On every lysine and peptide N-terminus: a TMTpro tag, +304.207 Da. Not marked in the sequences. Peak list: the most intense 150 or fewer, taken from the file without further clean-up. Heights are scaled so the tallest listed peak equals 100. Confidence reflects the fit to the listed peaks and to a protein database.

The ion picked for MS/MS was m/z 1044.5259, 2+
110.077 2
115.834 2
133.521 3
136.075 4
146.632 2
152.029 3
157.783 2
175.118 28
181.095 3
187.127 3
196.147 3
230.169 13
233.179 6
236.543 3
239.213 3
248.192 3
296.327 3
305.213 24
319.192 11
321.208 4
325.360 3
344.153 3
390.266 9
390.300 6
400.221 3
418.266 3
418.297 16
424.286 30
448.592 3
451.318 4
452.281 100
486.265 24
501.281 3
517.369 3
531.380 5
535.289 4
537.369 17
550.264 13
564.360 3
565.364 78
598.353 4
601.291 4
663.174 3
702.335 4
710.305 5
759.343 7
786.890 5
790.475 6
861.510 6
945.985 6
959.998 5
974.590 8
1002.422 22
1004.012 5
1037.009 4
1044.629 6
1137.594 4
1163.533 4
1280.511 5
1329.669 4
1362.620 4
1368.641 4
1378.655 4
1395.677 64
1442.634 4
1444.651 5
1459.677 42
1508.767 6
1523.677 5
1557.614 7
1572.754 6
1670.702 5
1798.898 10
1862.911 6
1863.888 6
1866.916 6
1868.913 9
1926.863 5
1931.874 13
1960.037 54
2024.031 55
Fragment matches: [(175.118, "y_1 +R"), (550.264, "y_4 +M(ox)LD"), (1523.677, "y_14"), (452.281, "b_1 +F"), (565.364, "b_2 +I"), (790.475, "b_5 +PGA"), (861.510, "b_6 +A"), (974.590, "b_7 +L"), (1798.898, "b_14"), (486.265, "y_4-CH4SO"), (601.291, "y_5-CH4SO"), (702.335, "y_6-CH4SO"), (1163.533, "y_10-CH4SO"), (1362.620, "y_13-CH4SO"), (1459.677, "y_14-CH4SO"), (1572.754, "y_15-CH4SO"), (424.286, "a_1"), (537.369, "a_2"), (305.213, "whole tag")]
Best hit: FIPGAALNSM(ox)TDM(ox)LDR, 99%
Modified residues: oxidation on M10 and oxidation on M13
Formula: C83[13C]7H147N21[15N]2O29S2
Monoisotopic mass: 2087.0352 Da
Precursor mass error: +1.0 ppm
Bonds covered: 8 of 15
Organism: Mus musculus
Order not fixed by the main ion series: P3-A5, N8-D12, M13-L14

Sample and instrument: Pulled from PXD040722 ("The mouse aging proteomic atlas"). The sample material stems from Mus musculus. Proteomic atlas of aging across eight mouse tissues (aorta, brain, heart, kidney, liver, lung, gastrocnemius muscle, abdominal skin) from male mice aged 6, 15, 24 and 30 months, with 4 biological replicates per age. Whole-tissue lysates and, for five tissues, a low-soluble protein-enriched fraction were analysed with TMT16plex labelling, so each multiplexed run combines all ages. The sample: strain: C57BL/6J; genotype: wild type; mixed in run: ages 6, 15, 24 and 30 months. The sample was digested using trypsin. Acquisition was done on Orbitrap Fusion Lumos.